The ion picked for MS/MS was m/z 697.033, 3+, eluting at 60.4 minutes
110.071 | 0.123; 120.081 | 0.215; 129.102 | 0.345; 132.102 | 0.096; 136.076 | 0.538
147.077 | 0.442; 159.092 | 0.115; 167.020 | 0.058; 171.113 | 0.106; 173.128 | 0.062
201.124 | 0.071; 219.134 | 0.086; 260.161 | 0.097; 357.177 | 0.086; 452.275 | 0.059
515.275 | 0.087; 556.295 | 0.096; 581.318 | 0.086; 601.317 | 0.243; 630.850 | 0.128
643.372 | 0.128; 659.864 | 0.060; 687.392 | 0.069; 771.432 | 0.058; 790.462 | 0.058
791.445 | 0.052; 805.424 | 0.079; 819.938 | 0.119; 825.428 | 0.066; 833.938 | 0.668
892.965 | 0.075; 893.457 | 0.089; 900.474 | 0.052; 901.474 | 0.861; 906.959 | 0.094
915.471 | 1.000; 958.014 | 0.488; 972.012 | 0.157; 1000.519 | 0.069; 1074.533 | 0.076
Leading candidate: NRMLKQMLFRYQGYIGA
Reliability: 99%
Chemical formula: C94H149N27O23S2
Cleavages seen: 10 of 16
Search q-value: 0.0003
Protein match: Proteasome subunit beta type-7 (PSMB7, Q99436)
Protein positions: 123-139
Taxon: Homo sapiens
Neutral mass: 2088.077 Da
Residues whose order the peaks leave open: N1-L4, M7-L8, F9-R10, Y11-Q12
Peak annotations:
147.077 → y2
260.161 → y3
1074.533 → y9
515.275 → b4
643.372 → b5
771.432 → b6
659.864 → b10++
805.424 → b12++
833.938 → b13++
915.471 → b14++
972.012 → b15++
1000.519 → b16++
901.474 → y15-NH3++
825.428 → b13-NH3++
906.959 → b14-NH3++
171.113 → internal-IG
120.081 → imm(F)
136.076 → imm(Y)

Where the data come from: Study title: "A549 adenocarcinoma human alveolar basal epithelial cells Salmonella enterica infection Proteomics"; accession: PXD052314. Organisms in this study: Escherichia coli and Homo sapiens. Conditions of this sample: strain: A549; material: cells. The samples were not digested with a protease. The mass spectrometer used was Orbitrap Exploris 480, with HCD as the fragmentation method.